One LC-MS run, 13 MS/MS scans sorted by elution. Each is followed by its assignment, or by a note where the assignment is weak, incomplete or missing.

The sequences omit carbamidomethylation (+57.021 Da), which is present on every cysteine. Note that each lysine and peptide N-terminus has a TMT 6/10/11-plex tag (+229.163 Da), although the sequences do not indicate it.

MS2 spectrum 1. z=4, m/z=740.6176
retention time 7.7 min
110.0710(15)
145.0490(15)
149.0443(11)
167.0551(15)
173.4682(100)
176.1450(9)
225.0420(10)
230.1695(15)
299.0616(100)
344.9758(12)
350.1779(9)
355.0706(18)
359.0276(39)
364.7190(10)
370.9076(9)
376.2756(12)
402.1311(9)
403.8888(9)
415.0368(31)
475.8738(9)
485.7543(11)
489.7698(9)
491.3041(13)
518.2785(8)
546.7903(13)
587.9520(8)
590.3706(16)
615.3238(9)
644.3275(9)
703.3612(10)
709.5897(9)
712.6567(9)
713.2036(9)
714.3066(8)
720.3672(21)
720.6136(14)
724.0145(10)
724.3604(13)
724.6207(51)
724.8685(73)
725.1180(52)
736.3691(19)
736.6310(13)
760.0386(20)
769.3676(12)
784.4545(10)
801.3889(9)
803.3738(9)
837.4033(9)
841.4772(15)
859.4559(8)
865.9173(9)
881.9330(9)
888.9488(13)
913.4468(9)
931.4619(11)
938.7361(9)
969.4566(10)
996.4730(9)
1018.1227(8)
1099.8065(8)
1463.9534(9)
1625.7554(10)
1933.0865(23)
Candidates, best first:
#1 RGEGPPM(ox)EVSGHGHGHGGHGGHVDK, probability 99%
Bond coverage: 12 of 24
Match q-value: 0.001
Protein's organism: Chaetomium thermophilum
Interpreted peaks: {"y1": 376.2756, "y2": 491.3041, "y3": 590.3706, "y5": 784.4545, "y6": 841.4772, "y7^2": 489.7698, "y8^2": 518.2785, "y9^2": 546.7903, "y10^2": 615.3238, "y16^3": 587.9520, "b7^2": 485.7543, "b14^2": 837.4033, "b15^2": 865.9173, "y12-H2O^2": 703.3612, "parent-CH4SO^4": 724.6207, "parent-NH3^4": 736.3691, "imm. H": 110.0710, "whole tag": 230.1695, "parent-CH4SO^4 13C": 724.8685, "parent-CH4SO^4 13C2": 725.1180}

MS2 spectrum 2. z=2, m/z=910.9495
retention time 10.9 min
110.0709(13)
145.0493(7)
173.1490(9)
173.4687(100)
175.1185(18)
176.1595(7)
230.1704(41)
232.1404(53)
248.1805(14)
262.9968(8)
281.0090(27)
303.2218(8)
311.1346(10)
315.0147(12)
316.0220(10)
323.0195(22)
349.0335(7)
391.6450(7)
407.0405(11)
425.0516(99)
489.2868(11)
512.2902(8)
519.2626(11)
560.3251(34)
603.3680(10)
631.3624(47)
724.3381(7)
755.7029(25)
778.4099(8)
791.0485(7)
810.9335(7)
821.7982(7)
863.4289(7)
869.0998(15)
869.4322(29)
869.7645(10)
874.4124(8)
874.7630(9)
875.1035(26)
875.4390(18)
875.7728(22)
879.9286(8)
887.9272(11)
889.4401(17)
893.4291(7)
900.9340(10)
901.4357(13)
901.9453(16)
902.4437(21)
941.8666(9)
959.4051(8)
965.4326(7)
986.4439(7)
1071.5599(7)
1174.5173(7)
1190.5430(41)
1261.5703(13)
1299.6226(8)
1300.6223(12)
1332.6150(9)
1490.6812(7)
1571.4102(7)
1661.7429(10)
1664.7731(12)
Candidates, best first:
#1 TGTAAPQTNASSSADGR, probability 99%
Bond coverage: 8 of 16
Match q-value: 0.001
Protein's organism: Chaetomium thermophilum
Interpreted peaks: {"y1": 175.1185, "y2": 232.1404, "y10": 965.4326, "y12": 1190.5430, "y13": 1261.5703, "y14": 1332.6150, "y16": 1490.6812, "b3": 489.2868, "b4": 560.3251, "b5": 631.3624, "b9": 1071.5599, "b12-NH3": 1299.6226, "a1": 303.2218, "a5": 603.3680, "parent-H2O^2": 901.9453, "parent-NH3^2": 902.4437, "whole tag": 230.1704, "b12-NH3 13C": 1300.6223}

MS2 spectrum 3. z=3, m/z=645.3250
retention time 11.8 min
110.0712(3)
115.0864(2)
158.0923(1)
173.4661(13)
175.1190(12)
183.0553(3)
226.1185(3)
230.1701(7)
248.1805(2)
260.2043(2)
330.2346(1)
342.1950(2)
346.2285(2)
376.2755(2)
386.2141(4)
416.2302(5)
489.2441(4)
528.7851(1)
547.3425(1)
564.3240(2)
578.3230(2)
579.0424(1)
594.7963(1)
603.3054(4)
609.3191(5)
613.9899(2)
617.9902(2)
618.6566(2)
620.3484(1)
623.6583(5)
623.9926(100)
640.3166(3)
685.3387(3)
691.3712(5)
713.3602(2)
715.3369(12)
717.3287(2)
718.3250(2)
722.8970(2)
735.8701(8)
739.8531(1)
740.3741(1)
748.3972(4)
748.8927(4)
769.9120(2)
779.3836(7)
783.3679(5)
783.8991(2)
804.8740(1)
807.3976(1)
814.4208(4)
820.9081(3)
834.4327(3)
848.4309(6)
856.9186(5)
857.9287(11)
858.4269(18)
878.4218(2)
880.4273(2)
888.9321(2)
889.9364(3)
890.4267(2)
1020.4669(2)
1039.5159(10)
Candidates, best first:
#1 M(ox)STSSRPQVPENAER, probability 99%
Bond coverage: 7 of 14
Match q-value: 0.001
Protein's organism: Chaetomium thermophilum
Interpreted peaks: {"y1": 175.1190, "y4": 489.2441, "y6": 715.3369, "y9": 1039.5159, "y12^2": 685.3387, "y13^2": 735.8701, "y14^2": 779.3836, "b14^2": 880.4273, "y1-NH3": 158.0923, "b6-NH3": 878.4218, "b13-NH3^2": 807.3976, "parent-CH4SO^3": 623.9926, "whole tag": 230.1701}

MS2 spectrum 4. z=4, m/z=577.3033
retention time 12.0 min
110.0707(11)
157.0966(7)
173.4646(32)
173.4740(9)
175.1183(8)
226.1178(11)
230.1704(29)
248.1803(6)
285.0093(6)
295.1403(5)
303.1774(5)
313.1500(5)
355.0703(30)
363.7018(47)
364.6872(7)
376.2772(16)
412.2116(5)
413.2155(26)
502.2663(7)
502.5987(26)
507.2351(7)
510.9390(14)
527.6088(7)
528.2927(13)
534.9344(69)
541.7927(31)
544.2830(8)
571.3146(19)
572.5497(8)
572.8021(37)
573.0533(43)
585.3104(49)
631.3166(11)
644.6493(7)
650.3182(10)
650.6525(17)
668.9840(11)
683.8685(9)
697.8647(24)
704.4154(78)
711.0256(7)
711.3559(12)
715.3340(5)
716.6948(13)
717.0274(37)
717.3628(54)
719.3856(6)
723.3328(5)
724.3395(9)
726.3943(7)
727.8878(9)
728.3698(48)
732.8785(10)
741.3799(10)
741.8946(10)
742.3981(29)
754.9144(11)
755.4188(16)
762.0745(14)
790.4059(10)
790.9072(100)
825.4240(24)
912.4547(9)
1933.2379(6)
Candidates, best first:
#1 RTPGPESQSPQSPPSGPTNR, probability 90%
Bond coverage: 8 of 19
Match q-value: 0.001
Protein's organism: Chaetomium thermophilum
Interpreted peaks: {"y1": 175.1183, "y5": 544.2830, "y6": 631.3166, "y7": 728.3698, "y7^2": 364.6872, "y8": 825.4240, "y8^2": 413.2155, "y9": 912.4547, "b8^2": 541.7927, "b9^2": 585.3104, "b11^2": 697.8647, "b12^2": 741.3799, "parent-H2O^4": 572.8021, "internal QSP-H2O": 295.1403, "internal QSP": 313.1500, "whole tag": 230.1704, "parent-H2O^4 13C": 573.0533}

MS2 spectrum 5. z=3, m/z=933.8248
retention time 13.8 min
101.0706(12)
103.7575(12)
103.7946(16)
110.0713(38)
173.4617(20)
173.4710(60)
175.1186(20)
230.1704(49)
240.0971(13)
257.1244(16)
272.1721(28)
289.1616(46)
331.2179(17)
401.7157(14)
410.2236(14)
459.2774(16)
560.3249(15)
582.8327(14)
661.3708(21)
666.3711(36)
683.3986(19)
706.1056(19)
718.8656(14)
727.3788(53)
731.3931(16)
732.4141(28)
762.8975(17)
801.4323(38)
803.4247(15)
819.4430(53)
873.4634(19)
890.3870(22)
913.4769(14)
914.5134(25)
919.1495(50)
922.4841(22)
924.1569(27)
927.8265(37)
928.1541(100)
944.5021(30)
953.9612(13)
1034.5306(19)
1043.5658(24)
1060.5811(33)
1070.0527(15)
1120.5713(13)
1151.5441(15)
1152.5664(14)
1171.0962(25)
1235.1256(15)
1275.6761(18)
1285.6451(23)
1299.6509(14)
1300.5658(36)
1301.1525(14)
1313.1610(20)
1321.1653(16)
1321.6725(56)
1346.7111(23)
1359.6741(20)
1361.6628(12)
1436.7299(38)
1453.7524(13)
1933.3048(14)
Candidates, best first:
#1 TQTTASIQQSAPSTTQQQPSARPR, probability 99%
Bond coverage: 12 of 23
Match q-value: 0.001
Protein's organism: Chaetomium thermophilum
Interpreted peaks: {"y1": 175.1186, "y2": 272.1721, "y6": 683.3986, "y13": 1453.7524, "y13^2": 727.3788, "y14^2": 762.8975, "y19^2": 1034.5306, "y20^2": 1070.0527, "y21^2": 1120.5713, "y22^2": 1171.0962, "y23^2": 1235.1256, "b1": 331.2179, "b2": 459.2774, "b3": 560.3249, "b4": 661.3708, "b5": 732.4141, "b6": 819.4430, "b8": 1060.5811, "b10": 1275.6761, "b11": 1346.7111, "y6-NH3": 666.3711, "y8-NH3": 922.4841, "y13-NH3": 1436.7299, "y13-NH3^2": 718.8656, "b6-H2O": 801.4323, "b7-H2O": 914.5134, "b8-NH3": 1043.5658, "parent-H2O^3": 927.8265, "parent-NH3^3": 928.1541, "internal QQ": 257.1244, "imm. Q": 101.0706, "whole tag": 230.1704}

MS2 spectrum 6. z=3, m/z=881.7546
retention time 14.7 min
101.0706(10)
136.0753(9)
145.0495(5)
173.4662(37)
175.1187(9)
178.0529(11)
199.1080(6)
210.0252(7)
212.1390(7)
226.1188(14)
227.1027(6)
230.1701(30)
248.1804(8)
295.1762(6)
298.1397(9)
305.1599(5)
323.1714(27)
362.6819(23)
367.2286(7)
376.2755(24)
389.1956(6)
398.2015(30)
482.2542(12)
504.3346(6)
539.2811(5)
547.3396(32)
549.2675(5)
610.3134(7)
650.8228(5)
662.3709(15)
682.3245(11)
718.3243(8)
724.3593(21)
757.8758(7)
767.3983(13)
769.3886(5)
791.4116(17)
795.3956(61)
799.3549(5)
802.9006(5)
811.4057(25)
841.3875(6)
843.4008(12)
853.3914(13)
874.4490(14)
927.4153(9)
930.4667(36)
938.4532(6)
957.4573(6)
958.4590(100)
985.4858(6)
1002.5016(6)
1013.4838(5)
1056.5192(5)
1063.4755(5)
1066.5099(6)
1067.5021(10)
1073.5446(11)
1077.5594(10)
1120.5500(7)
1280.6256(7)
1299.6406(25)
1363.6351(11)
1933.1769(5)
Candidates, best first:
#1 HDQNAYPPQPEAQM(ox)EDGNK, probability 99%
Bond coverage: 13 of 18
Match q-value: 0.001
Protein's organism: Chaetomium thermophilum
Interpreted peaks: {"y1": 376.2755, "y3": 547.3396, "y4": 662.3709, "y5": 791.4116, "y6": 938.4532, "y7": 1066.5099, "y10": 1363.6351, "y10^2": 682.3245, "y13^2": 843.4008, "b1": 367.2286, "b2": 482.2542, "b3": 610.3134, "b4": 724.3593, "b4^2": 362.6819, "b5": 795.3956, "b5^2": 398.2015, "b6": 958.4590, "b9": 1280.6256, "y4-NH3^2": 323.1714, "y6-CH4SO": 874.4490, "y7-CH4SO": 1002.5016, "y8-CH4SO": 1073.5446, "y10-CH4SO": 1299.6406, "y13-CH4SO^2": 811.4057, "b5-H2O^2": 389.1956, "a5": 767.3983, "a6": 930.4667, "internal PE-CO": 199.1080, "internal PQ": 226.1188, "internal PE": 227.1027, "internal PEA": 298.1397, "internal PPQPE": 549.2675, "imm. Q": 101.0706, "imm. Y": 136.0753, "whole tag": 230.1701}

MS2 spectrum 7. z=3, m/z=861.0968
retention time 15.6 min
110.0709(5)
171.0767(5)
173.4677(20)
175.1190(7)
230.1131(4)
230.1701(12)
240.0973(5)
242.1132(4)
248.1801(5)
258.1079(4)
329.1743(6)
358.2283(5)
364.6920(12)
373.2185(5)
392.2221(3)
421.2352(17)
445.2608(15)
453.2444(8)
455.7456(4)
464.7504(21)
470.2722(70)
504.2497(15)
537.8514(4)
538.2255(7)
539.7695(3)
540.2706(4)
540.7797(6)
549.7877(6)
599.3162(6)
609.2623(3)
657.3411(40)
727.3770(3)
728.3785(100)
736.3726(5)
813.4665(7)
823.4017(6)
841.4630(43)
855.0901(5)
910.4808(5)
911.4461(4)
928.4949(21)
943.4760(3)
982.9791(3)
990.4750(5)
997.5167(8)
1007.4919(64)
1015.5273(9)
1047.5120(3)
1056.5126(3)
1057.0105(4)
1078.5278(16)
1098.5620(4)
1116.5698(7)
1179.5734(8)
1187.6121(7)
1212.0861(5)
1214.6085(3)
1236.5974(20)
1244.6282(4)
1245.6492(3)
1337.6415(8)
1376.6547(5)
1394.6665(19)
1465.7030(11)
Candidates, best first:
#1 GASPDAISSTAGTGTAPSSHEPPTR, probability 99%
Bond coverage: 20 of 24
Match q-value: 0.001
Protein's organism: Chaetomium thermophilum
Interpreted peaks: {"y1": 175.1190, "y3": 373.2185, "y4": 470.2722, "y5": 599.3162, "y6": 736.3726, "y7": 823.4017, "y9": 1007.4919, "y9^2": 504.2497, "y10": 1078.5278, "y10^2": 539.7695, "y11": 1179.5734, "y12": 1236.5974, "y13": 1337.6415, "y14": 1394.6665, "y15": 1465.7030, "b2": 358.2283, "b3": 445.2608, "b5": 657.3411, "b6": 728.3785, "b7": 841.4630, "b8": 928.4949, "b9": 1015.5273, "b10": 1116.5698, "b11": 1187.6121, "b12": 1244.6282, "b21^2": 1056.5126, "y4-NH3": 453.2444, "y14-H2O": 1376.6547, "b8-H2O": 910.4808, "b9-H2O": 997.5167, "b10-H2O": 1098.5620, "b20-H2O^2": 982.9791, "a7": 813.4665, "parent-H2O^3": 855.0901, "internal TAG": 230.1131, "internal PSSHE": 538.2255, "imm. H": 110.0709, "whole tag": 230.1701, "y10^2 13C": 540.2706, "b21^2 13C": 1057.0105}

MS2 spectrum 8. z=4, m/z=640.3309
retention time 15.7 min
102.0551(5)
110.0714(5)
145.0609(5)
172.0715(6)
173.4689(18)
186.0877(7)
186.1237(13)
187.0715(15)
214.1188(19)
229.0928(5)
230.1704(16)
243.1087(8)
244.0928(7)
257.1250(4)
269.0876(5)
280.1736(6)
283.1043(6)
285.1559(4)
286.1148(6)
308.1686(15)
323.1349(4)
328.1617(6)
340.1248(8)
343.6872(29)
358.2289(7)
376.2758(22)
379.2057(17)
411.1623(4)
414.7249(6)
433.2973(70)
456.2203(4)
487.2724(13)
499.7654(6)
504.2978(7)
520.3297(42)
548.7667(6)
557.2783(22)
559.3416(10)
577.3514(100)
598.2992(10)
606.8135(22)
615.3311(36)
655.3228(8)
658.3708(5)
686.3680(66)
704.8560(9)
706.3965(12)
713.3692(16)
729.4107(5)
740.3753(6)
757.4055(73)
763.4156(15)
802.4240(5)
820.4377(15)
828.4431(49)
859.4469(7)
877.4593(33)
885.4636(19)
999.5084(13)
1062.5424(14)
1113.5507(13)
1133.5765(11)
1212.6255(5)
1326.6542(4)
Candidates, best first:
#1 QEQAAAGNNVNVAGQGGGEGSGK, probability 99%
Bond coverage: 21 of 22
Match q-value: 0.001
Protein's organism: Chaetomium thermophilum
Interpreted peaks: {"y1": 376.2758, "y2": 433.2973, "y3": 520.3297, "y4": 577.3514, "y5": 706.3965, "y6": 763.4156, "y7": 820.4377, "y8": 877.4593, "y10": 1062.5424, "y11": 1133.5765, "b1": 358.2289, "b2": 487.2724, "b3": 615.3311, "b4": 686.3680, "b5": 757.4055, "b6": 828.4431, "b7": 885.4636, "b8": 999.5084, "b9": 1113.5507, "b10": 1212.6255, "b11": 1326.6542, "y4-H2O": 559.3416, "y4-H2O^2": 280.1736, "y7-H2O": 802.4240, "y8-H2O": 859.4469, "b3-NH3": 598.2992, "b5-NH3": 740.3753, "a4": 658.3708, "a5": 729.4107, "internal GS": 145.0609, "internal GN": 172.0715, "internal GQ": 186.0877, "internal NV-CO": 186.1237, "internal GE": 187.0715, "internal NV": 214.1188, "internal NN": 229.0928, "internal AGN": 243.1087, "internal GGE": 244.0928, "internal AGQ": 257.1250, "internal NVA": 285.1559, "internal GNN": 286.1148, "internal NNV": 328.1617, "imm. E": 102.0551, "whole tag": 230.1704}

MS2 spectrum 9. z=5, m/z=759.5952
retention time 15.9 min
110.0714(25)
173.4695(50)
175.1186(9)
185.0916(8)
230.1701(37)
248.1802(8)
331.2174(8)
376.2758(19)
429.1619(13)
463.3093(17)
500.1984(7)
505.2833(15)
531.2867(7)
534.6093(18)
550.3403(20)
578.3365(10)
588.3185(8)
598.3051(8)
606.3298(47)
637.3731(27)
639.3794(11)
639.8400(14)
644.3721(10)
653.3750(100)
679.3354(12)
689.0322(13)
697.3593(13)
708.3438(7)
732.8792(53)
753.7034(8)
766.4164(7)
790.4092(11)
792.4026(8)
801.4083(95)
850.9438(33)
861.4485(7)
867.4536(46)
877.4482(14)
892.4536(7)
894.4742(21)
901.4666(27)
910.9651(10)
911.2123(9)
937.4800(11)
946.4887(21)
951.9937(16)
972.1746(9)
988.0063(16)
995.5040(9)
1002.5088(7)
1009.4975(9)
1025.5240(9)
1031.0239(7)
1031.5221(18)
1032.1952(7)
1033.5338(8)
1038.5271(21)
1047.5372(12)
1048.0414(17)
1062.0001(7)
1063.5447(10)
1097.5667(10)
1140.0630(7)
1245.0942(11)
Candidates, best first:
#1 TSSTPSASKPDTDASTTVHADRIDQESSSK, probability 99%
Bond coverage: 22 of 29
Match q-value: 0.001
Protein's organism: Chaetomium thermophilum
Interpreted peaks: {"y1": 376.2758, "y2": 463.3093, "y3": 550.3403, "y4": 637.3731, "y5": 766.4164, "y6": 894.4742, "y7": 1009.4975, "y9^2": 639.8400, "y10^2": 697.3593, "y11^2": 732.8792, "y12^2": 801.4083, "y12^3": 534.6093, "y13^2": 850.9438, "y14^2": 901.4666, "y15^2": 951.9937, "y16^2": 995.5040, "y17^2": 1031.0239, "y21^2": 1245.0942, "y26^3": 1063.5447, "b1": 331.2174, "b3": 505.2833, "b4": 606.3298, "b6": 790.4092, "b7": 861.4485, "b9^2": 653.3750, "b13^2": 867.4536, "b15^2": 946.4887, "b17^2": 1047.5372, "y6-NH3": 877.4482, "y12-H2O^2": 792.4026, "y14-H2O^2": 892.4536, "b4-H2O": 588.3185, "b9-H2O^2": 644.3721, "b15-H2O^2": 937.4800, "b16-H2O^2": 988.0063, "b17-H2O^2": 1038.5271, "a4": 578.3365, "internal PS": 185.0916, "internal PDTD": 429.1619, "internal PDTDA": 500.1984, "imm. H": 110.0714, "whole tag": 230.1701, "b17^2 13C": 1048.0414}

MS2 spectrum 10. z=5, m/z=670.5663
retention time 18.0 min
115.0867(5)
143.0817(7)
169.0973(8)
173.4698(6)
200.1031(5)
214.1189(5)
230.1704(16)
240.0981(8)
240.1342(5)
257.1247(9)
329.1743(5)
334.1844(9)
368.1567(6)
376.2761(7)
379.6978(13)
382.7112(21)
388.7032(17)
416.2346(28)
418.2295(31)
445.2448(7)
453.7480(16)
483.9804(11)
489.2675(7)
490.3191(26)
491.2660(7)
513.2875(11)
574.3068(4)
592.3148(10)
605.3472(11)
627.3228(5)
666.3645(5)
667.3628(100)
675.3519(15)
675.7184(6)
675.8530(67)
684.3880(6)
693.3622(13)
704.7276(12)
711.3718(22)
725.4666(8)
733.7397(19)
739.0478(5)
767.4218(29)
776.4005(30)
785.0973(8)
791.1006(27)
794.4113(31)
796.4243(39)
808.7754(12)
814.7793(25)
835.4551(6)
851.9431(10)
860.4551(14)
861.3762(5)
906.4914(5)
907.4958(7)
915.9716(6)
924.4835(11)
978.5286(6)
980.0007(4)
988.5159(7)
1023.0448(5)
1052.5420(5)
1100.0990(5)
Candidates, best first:
#1 SSSTTTIAATSSTTEEDKKEETK, probability 99%
Bond coverage: 12 of 22
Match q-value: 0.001
Protein's organism: Chaetomium thermophilum
Interpreted peaks: {"y1": 376.2761, "y6^2": 725.4666, "y6^3": 483.9804, "y11^3": 675.7184, "y12^3": 704.7276, "y13^2": 1100.0990, "y13^3": 733.7397, "y14^3": 767.4218, "y15^3": 791.1006, "y16^3": 814.7793, "b3": 491.2660, "b4": 592.3148, "b5": 693.3622, "b6": 794.4113, "b7": 907.4958, "b8": 978.5286, "b4-H2O": 574.3068, "b5-H2O": 675.3519, "b6-H2O": 776.4005, "whole tag": 230.1704}

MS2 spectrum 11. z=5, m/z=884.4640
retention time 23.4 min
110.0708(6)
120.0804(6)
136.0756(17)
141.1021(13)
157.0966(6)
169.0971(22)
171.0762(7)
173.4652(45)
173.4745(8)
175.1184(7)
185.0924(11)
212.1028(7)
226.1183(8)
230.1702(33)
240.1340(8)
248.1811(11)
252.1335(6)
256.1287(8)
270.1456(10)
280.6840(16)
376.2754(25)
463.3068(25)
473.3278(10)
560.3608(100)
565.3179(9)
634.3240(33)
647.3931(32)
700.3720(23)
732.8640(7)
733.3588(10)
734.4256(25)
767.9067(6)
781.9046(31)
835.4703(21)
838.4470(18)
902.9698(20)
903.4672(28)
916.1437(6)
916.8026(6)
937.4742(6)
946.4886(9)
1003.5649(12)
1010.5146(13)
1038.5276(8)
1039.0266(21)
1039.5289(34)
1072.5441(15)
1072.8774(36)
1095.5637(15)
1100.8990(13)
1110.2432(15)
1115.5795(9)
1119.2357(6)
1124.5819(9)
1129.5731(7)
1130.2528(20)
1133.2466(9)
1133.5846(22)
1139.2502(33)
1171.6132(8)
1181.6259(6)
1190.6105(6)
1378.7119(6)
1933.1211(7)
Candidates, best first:
#1 TSTDTRPVTPNYLESQGITSPNRPNTTGLSPATSSPSK, probability 90%
Bond coverage: 18 of 37
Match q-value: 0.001
Protein's organism: Chaetomium thermophilum
Interpreted peaks: {"y1": 376.2754, "y2": 463.3068, "y3": 560.3608, "y3^2": 280.6840, "y4": 647.3931, "y5": 734.4256, "y6": 835.4703, "y8": 1003.5649, "b4": 634.3240, "b11^2": 700.3720, "b12^2": 781.9046, "b13^2": 838.4470, "b14^2": 902.9698, "b15^2": 946.4886, "b16^2": 1010.5146, "b17^2": 1039.0266, "b18^2": 1095.5637, "b28^3": 1072.5441, "b29^3": 1110.2432, "b30^3": 1139.2502, "b15-H2O^2": 937.4742, "internal PA-CO": 141.1021, "internal SP-CO": 157.0966, "internal PA": 169.0971, "internal SP": 185.0924, "internal PN": 212.1028, "internal PAT-H2O": 252.1335, "internal SPA": 256.1287, "internal PAT": 270.1456, "imm. Y": 136.0756, "whole tag": 230.1702, "b14^2 13C": 903.4672, "b17^2 13C": 1039.5289, "b28^3 13C": 1072.8774}

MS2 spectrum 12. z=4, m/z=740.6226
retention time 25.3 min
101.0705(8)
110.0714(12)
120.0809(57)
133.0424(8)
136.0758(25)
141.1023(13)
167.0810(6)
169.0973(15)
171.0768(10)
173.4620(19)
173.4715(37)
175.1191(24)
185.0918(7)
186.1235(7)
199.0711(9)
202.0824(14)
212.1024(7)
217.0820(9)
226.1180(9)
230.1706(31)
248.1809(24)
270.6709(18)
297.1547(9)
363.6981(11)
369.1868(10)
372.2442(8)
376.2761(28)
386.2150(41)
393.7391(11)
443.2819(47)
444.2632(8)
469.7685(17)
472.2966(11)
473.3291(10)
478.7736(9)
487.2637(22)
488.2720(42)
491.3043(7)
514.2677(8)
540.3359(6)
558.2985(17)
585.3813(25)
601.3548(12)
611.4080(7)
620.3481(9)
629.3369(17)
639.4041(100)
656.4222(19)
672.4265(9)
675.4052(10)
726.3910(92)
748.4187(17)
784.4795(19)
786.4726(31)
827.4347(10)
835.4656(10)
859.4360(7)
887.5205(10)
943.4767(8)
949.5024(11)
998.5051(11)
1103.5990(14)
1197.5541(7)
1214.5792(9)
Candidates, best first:
#1 AAAPVFTSEVNSNVESEGNTPAATPGGR, probability 99%
Bond coverage: 16 of 27
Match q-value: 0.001
Protein's organism: Chaetomium thermophilum
Interpreted peaks: {"y1": 175.1191, "y4": 386.2150, "y5": 487.2637, "y6": 558.2985, "y7": 629.3369, "y8": 726.3910, "y8^2": 363.6981, "y9": 827.4347, "y11": 998.5051, "y13": 1214.5792, "b2": 372.2442, "b3": 443.2819, "b4": 540.3359, "b5": 639.4041, "b6": 786.4726, "b7": 887.5205, "b9": 1103.5990, "y4-NH3": 369.1868, "y13-NH3": 1197.5541, "a5": 611.4080, "internal AP-CO": 141.1023, "internal AP": 169.0973, "internal SE-H2O": 199.0711, "internal NS": 202.0824, "internal PGG": 212.1024, "internal SE": 217.0820, "imm. F": 120.0809, "whole tag": 230.1706}

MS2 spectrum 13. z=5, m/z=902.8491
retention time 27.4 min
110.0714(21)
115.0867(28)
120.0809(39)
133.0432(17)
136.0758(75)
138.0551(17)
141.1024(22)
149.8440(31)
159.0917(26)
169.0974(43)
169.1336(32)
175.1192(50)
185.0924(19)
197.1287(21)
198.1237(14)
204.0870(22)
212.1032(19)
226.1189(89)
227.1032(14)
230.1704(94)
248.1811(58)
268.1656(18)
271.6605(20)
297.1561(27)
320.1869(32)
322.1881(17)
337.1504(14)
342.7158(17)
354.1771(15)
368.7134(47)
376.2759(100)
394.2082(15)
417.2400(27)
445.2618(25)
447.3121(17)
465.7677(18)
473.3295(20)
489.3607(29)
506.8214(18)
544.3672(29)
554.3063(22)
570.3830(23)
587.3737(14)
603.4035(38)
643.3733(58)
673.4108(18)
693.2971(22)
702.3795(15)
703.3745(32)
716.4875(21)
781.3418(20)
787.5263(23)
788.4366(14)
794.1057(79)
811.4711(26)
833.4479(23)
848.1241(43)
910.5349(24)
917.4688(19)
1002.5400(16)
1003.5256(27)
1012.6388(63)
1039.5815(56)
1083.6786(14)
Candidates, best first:
#1 ASSSSNNDSGDTPSDHKKPDPSAPYDFTDVTQALDR, probability 60%
#2 HLNETLYTRPSTEAFKLFEESPEM(ox)FTEYHEGFR, probability 5%
#3 something unlisted, probability 35%
Interpreted peaks (first sequence): {"y1": 175.1192, "y6": 703.3745, "y8": 917.4688, "imm. H": 110.0714, "imm. F": 120.0809, "imm. Y": 136.0758, "whole tag": 230.1704}

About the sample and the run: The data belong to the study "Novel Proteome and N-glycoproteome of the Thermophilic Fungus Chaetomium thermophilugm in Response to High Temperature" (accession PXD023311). Taxonomy: Thermochaetoides thermophila. The study asks how the thermophilic fungus Chaetomium thermophilum adapts to high temperature. Mycelia grown for 3 days at the minimum, optimum and maximum growth temperatures (30, 50 and 55 °C) were compared by TMT-labelled quantitative proteomics and HILIC-enriched N-glycoproteomics. Proteins were digested with trypsin. MS2 spectra: HCD, acquired on Q Exactive Plus.